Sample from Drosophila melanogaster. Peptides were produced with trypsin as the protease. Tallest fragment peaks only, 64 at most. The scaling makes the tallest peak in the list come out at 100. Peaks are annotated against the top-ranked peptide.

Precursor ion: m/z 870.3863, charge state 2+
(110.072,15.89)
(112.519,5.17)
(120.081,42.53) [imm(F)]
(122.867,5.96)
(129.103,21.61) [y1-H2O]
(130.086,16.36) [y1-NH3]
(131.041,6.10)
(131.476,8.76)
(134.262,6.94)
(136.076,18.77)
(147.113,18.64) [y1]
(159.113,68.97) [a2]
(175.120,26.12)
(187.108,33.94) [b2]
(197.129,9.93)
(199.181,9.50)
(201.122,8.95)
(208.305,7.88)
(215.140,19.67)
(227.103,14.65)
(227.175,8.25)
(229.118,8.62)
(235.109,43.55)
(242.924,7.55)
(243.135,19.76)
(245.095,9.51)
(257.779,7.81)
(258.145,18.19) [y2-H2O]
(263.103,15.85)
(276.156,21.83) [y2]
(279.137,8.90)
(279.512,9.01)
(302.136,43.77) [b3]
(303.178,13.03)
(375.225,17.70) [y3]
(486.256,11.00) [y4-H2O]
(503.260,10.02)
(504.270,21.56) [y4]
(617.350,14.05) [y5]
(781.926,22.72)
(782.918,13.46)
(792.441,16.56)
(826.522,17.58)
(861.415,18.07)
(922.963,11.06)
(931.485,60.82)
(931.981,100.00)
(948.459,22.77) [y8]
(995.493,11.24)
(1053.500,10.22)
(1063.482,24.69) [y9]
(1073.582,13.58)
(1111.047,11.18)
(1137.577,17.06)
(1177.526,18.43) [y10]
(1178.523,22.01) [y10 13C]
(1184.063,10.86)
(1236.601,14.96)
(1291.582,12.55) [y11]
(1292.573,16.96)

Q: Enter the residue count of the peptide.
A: Length: 15 residues.

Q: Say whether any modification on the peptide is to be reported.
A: None.

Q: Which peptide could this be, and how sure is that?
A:
#1 SVDFNNDTDDLEVEK (confident)